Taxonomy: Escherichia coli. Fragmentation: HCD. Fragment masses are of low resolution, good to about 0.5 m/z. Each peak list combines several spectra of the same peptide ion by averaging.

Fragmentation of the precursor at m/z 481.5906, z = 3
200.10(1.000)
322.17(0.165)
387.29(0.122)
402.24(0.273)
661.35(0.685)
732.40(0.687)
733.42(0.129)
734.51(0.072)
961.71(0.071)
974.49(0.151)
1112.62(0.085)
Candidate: NLIEGIAAAMHFR (0.90)
Formula: C64H103N19O17S
Calculated monoisotopic mass: 1441.7500 Da
Intensity explained: 85%
Source protein: Mannitol-1-phosphate 5-dehydrogenase (mtlD, P09424)
Location: 323-335
Stretches of unproven order: N1-I6, A9-H11, F12-R13
Annotation:
- a2, 200.10
- y6, 732.40
- y5, 661.35
- y7++, 402.24
- y2, 322.17
- y6 isotope, 733.42